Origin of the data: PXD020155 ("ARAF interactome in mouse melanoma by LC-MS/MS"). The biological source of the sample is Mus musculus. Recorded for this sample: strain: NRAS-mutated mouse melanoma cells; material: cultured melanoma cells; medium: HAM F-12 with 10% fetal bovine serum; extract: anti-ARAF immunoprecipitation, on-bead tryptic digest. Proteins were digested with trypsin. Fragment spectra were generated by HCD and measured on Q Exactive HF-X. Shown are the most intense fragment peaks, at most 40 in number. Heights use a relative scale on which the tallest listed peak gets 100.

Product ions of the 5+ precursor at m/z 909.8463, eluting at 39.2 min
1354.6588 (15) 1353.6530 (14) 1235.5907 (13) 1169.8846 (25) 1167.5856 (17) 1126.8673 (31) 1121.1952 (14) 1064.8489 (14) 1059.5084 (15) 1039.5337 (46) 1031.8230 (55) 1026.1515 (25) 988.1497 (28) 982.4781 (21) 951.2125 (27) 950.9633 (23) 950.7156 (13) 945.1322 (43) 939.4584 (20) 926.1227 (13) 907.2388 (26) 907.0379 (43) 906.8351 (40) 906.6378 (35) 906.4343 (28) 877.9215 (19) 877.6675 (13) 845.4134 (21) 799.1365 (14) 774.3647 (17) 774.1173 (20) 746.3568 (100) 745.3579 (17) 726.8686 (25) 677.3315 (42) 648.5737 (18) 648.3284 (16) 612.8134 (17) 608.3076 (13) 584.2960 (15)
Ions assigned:
  746.3568 b6
  1031.8230 y27^3+
  1039.5337 b9
  907.0379 precursor-NH3^5+ 3rd isotope
  945.1322 y25^3+
  677.3315 b12^2+
  906.8351 precursor-NH3^5+ 2nd isotope
  906.6378 precursor-NH3^5+ isotope
  1126.8673 y30^3+
  906.4343 precursor-NH3^5+
  988.1497 y26^3+
  726.8686 b13^2+
  1167.5856 b10
  612.8134 b11^2+
  584.2960 b10^2+
  1354.6588 b12 isotope
  1064.8489 y28^3+
  1353.6530 b12
  926.1227 y24^3+
  608.3076 int. PPVQGE
Best hit: RPQYSNPPVQGEVMEGADNQGAGEQGRPVRQNMYRGYRPR
Chance of being right: 0.60